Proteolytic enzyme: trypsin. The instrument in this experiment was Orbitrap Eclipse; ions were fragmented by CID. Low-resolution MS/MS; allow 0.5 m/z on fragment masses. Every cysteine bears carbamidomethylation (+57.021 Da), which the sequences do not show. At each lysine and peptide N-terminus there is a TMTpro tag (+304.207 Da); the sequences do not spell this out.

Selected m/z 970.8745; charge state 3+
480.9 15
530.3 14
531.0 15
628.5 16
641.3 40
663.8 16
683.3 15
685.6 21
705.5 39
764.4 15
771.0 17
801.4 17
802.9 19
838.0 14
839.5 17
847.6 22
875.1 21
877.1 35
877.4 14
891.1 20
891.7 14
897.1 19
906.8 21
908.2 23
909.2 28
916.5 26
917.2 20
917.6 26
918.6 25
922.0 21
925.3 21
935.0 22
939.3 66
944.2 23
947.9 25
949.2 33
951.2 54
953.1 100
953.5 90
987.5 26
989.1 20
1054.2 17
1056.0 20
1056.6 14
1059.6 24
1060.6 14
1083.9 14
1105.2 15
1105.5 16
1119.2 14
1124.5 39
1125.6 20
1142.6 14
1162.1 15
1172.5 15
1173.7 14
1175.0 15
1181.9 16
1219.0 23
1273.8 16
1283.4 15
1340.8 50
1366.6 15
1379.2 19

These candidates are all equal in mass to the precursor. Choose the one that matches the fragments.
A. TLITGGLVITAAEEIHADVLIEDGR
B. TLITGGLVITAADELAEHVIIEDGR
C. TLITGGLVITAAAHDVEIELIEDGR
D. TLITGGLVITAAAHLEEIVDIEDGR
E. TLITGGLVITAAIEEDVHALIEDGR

A, sequence TLITGGLVITAAEEIHADVLIEDGR.

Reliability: confident, 99%
Annotation:
- y7, 801.4
- y8, 916.5
- y9, 987.5
- y10, 1124.5
- y12, 1366.6
- b6, 847.6
- b8, 1059.6
- b10, 1273.8
- b14²⁺, 838.0
- b19²⁺, 1105.2
- b20²⁺, 1162.1
- b16-H2O²⁺, 953.5
- b17-H2O²⁺, 989.1
- a4, 705.5
- b8 isotope, 1060.6
- y10 isotope, 1125.6